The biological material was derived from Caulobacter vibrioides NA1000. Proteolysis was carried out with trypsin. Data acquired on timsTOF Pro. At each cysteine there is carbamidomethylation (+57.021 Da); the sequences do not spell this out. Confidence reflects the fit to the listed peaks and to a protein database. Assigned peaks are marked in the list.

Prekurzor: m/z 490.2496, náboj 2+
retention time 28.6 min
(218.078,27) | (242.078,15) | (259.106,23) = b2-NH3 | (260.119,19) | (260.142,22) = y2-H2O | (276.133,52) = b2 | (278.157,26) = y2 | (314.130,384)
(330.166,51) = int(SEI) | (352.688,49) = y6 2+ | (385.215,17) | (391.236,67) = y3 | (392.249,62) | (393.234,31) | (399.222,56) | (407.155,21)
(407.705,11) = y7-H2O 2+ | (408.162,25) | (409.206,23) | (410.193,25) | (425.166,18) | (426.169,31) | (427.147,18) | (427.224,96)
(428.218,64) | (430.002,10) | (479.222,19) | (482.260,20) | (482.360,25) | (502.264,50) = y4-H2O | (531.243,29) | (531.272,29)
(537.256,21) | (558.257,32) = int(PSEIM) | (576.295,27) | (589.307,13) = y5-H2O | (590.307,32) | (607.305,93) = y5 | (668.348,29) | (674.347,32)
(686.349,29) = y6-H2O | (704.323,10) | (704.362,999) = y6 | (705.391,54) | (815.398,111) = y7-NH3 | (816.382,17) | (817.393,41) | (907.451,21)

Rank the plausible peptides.
FQPSEIMK
Reliability: good, 95%